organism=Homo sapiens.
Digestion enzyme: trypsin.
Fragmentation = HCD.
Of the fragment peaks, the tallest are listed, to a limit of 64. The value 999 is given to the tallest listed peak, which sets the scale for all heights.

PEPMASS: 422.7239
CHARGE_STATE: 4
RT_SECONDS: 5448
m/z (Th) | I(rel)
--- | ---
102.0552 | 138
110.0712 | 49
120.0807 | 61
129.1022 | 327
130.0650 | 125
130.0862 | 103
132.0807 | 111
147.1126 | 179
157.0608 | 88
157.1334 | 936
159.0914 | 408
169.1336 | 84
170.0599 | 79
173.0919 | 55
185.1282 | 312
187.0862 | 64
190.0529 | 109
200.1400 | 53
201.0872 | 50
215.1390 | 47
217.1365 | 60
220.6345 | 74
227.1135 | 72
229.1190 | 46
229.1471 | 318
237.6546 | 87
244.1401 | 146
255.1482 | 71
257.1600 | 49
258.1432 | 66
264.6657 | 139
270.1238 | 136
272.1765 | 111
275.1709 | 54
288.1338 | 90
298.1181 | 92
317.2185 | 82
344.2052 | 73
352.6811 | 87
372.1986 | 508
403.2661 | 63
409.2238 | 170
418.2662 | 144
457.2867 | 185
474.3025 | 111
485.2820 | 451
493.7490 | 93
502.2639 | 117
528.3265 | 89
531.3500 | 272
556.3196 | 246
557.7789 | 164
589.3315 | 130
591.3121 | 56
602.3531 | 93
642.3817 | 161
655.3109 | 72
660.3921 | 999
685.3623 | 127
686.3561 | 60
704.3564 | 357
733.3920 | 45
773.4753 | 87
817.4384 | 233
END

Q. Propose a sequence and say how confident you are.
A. SRQLAEWLDDAKQK
Conf.: 0.99

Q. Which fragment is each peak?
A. {"immonium E": 102.0552, "y_1-18": 129.1022, "y_1-17": 130.0862, "y_1": 147.1126, "immonium W": 159.0914, "b_2-17": 227.1135, "y_4^2+": 237.6546, "b_2": 244.1401, "y_2-18": 257.1600, "y_2-17": 258.1432, "y_2": 275.1709, "a_3": 344.2052, "y_6^2+": 352.6811, "b_3": 372.1986, "y_3": 403.2661, "y_7^2+": 409.2238, "a_4": 457.2867, "y_4": 474.3025, "b_4": 485.2820, "y_8-17^2+": 493.7490, "y_8^2+": 502.2639, "a_5": 528.3265, "b_5": 556.3196, "y_9-18^2+": 557.7789, "y_5": 589.3315, "b_6": 685.3623, "y_6": 704.3564, "y_7": 817.4384}
Probable co-eluting peptide: ALELTGLK/2 at m/z 422.76, with b_2 185.1282, y_3 317.2185, y_4 418.2662, y_5 531.3500, y_6 660.3921, y_7 773.4753